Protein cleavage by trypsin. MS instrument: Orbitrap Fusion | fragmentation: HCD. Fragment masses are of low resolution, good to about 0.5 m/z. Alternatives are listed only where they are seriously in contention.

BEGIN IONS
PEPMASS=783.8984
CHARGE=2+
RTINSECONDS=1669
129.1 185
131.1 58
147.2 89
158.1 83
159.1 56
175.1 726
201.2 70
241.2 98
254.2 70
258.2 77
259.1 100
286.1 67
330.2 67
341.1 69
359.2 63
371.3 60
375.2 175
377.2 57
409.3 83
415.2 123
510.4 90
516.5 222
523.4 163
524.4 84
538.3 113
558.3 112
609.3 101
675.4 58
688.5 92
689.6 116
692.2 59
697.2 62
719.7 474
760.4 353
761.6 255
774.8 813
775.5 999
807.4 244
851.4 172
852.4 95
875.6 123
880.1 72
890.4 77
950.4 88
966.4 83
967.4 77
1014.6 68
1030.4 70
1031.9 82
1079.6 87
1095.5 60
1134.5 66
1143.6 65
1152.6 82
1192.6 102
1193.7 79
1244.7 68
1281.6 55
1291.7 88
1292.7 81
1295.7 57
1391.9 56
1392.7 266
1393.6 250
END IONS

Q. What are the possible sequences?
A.
- SAFTERDAGSGLVTR [confident]

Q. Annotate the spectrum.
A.
175.1  y1
375.2  y3
689.6  y7
760.4  y8
875.6  y9
516.5  y10²⁺
159.1  b2
692.2  b6
807.4  b7
1079.6  b11
1192.6  b12
1291.7  b13
1392.7  b14
158.1  y1-NH3
258.2  y2-H2O
259.1  y2-NH3
1014.6  y10-NH3
1143.6  y11-NH3
1244.7  y12-NH3
675.4  b6-NH3
131.1  a2
774.8  precursor-H2O²⁺
1193.7  b12 iso1
1292.7  b13 iso1
1393.6  b14 iso1

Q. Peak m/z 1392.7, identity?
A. The peak at m/z 1392.7 is b14: the first 14 residues (SAFTERDAGSGLVT), charge 1+.

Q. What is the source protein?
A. Chitobiosyldiphosphodolichol beta-mannosyltransferase (ALG1, Q9BT22), residues 258 to 272.

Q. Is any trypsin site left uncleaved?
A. n = 1; after R6.